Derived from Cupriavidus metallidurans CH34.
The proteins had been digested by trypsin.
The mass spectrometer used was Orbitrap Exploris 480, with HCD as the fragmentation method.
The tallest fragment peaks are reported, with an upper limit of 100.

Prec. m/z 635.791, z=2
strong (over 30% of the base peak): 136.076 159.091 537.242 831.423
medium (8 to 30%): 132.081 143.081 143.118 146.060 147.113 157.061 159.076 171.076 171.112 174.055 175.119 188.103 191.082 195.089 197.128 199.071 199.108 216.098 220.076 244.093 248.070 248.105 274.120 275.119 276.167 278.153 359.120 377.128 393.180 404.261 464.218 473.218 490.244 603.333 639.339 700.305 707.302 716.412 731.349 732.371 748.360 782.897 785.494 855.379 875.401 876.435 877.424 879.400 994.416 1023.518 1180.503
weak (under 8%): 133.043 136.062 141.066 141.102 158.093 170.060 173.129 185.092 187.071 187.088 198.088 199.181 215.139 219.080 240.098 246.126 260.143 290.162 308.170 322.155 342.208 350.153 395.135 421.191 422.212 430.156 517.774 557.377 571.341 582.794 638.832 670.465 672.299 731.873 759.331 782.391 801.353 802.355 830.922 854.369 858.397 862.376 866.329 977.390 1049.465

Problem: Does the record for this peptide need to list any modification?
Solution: Yes, it is modified: carbamidomethylation on C1 and carbamidomethylation on C4.

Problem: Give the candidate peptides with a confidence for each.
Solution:
* C(cam)SFC(cam)IIPSMR [very high]

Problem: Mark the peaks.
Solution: 175.119 -> y1; 490.244 -> y4; 603.333 -> y5; 716.412 -> y6; 876.435 -> y7; 1023.518 -> y8; 248.070 -> b2; 395.135 -> b3; 158.093 -> y1-NH3; 473.218 -> y4-NH3; 377.128 -> b3-H2O; 133.043 -> a1; 220.076 -> a2